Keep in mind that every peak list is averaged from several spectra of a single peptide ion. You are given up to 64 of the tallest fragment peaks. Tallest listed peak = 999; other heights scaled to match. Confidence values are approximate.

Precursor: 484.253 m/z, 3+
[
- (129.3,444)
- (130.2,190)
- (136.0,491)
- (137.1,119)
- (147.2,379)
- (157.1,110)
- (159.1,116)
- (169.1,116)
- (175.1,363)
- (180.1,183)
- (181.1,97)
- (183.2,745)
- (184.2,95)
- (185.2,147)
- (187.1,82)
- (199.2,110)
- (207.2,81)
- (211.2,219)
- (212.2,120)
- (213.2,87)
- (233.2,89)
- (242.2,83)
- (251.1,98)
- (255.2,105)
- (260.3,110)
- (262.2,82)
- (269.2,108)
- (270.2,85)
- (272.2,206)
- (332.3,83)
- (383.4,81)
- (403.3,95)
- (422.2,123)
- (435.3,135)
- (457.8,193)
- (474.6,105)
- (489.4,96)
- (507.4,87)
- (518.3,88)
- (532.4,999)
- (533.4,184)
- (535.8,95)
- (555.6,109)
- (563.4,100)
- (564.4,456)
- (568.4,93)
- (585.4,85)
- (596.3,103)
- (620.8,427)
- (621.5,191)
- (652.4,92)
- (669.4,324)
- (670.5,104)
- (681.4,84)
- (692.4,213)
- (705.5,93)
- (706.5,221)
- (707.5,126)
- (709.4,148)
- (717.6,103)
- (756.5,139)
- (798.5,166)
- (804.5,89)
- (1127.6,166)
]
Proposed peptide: PILGGSQEHPYPR
Match confidence: 99%
Formula: C65H99N19O19
Calculated monoisotopic mass: 1449.7365 Da
Share of listed intensity explained: 49%
Explained peaks: 532.4 y4+, 183.2 a2+, 136.0 imm(Y), 564.4 y10++, 620.8 y11++, 175.1 y1+, 669.4 y5+, 211.2 b2+, 272.2 y2+, 533.4 y4+ isotope, 798.5 y6+, 1127.6 y10+, 435.3 y3+, 157.1 y1-H2O+, 255.2 y2-NH3+, 670.5 y5+ isotope, 535.8 y9++, 652.4 y5-NH3+, 507.4 y8++ or b6-H2O+

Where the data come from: Sample origin: Zea mays. Fragmentation: HCD. Fragment m/z values are accurate only to about 0.5.